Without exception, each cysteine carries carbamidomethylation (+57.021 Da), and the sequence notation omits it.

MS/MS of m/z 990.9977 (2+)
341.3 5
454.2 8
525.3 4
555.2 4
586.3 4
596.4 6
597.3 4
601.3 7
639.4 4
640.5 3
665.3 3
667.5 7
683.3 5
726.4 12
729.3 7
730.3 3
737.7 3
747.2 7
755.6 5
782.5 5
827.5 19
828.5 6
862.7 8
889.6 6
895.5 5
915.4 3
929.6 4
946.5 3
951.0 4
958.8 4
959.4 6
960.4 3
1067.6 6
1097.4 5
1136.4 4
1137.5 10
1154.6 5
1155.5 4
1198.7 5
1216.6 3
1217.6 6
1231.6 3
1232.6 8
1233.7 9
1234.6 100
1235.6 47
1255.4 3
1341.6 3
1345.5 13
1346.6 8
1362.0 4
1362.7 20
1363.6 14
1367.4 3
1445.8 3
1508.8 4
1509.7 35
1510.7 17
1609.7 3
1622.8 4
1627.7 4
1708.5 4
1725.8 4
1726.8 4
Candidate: DAATIM[+15.9949]QPYFTSNGLVTK[+8.0142]
Match confidence: 99%
Mods: oxidation on M6 and a heavy SILAC label on K18; Molecular formula: C81[13C]6H137N19[15N]2O29S; Mass error: +2.8 ppm; Matched intensity: 71%; Bond coverage: 10 of 17; From protein: Cytoplasmic dynein 1 heavy chain 1 (DYNC1H1, Q14204); Residues: 2418-2435; Taxon: Homo sapiens; Observed mass: 1979.981 Da; Order not fixed by the main ion series: D1-A3, P8-F10, G14-V16, T17-K18
Explained peaks:
- b(5)-H2O+, 454.2
- y(5)+, 525.3
- b(6)-H2O+, 601.3
- y(6)+, 639.4
- y(7)+, 726.4
- b(7)-H2O+, 729.3
- b(7)+, 747.2
- y(8)+, 827.5
- y(8)+ 13C, 828.5
- y(15)++, 862.7
- b(10)-H2O+, 1136.4
- y(10)+ or b(10)-NH3+, 1137.5
- b(10)+, 1154.6
- b(10)+ 13C, 1155.5
- y(11)-H2O+, 1216.6
- y(11)-NH3+, 1217.6
- y(11)+, 1234.6
- y(11)+ 13C, 1235.6
- b(11)+, 1255.4
- y(12)-NH3+, 1345.5
- y(12)-NH3+ 13C, 1346.6
- y(12)+, 1362.7
- y(12)+ 13C, 1363.6
- y(13)+, 1509.7
- y(13)+ 13C, 1510.7
- b(15)-NH3+, 1609.7
- y(14)+, 1622.8
- b(16)+, 1725.8
- b(16)+ 13C, 1726.8

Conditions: This sample is of Homo sapiens origin. Sample conditions: strain: RPE-1; material: cell lysate; extract: GFP nanotrap immunoprecipitation; silac channels: GFP (light), GFP-SNX3 (medium), GFP-SNX12 (heavy). The protease here was trypsin. The instrument was LTQ Orbitrap Velos, and the fragmentation method was CID. Fragments were measured at unit resolution, so match them within 0.5 m/z.